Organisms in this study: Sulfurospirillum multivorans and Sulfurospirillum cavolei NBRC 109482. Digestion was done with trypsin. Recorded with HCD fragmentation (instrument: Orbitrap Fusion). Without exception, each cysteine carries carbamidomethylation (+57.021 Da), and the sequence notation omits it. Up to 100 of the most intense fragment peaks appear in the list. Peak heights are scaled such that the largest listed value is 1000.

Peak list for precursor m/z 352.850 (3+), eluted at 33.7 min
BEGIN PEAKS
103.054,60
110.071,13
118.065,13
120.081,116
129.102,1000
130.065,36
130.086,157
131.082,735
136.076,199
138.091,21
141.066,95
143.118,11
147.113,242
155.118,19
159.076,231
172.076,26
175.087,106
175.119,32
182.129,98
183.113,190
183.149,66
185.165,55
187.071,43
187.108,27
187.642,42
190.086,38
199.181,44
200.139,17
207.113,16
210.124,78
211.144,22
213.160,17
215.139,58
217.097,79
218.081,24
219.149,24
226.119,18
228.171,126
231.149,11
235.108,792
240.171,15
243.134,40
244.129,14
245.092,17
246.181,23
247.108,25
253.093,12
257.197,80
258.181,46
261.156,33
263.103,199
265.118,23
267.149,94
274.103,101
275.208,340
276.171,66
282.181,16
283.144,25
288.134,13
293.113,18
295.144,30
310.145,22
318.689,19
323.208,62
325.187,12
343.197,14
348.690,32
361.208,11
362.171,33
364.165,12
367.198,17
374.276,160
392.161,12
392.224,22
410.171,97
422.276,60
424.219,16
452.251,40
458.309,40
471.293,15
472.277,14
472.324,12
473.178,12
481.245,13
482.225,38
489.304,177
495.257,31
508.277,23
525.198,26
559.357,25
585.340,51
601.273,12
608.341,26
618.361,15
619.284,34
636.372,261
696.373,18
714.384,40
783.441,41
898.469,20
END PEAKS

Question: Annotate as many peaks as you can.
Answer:
- immonium F, 120.081
- y1-H2O, 129.102
- y1-NH3, 130.086
- a2, 131.082
- b2-H2O, 141.066
- y1, 147.113
- b2, 159.076
- y3++, 187.642
- y2-H2O, 257.197
- y2-NH3, 258.181
- b3, 274.103
- y2, 275.208
- y5++, 318.689
- internal DVK, 343.197
- internal FDV, 362.171
- y3, 374.276
- y6++, 392.224
- internal DFF, 410.171
- y4-H2O, 471.293
- y4-NH3, 472.277
- y4, 489.304
- internal DFFD, 525.198
- y5-H2O, 618.361
- y5, 636.372
- y6, 783.441
- y7, 898.469

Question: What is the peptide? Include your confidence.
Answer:
1. SADFFDVKK - very strong

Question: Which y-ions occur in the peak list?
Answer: y1, y2, y3, y4, y5, y6 and y7.

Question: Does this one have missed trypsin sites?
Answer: Yes; the enzyme missed 1, after K8.

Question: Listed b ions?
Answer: b2 and b3.

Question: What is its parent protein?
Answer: YceI family protein (SMUL_2408, A0AA86ANR5, Sulfurospirillum multivorans), residues 89 to 97.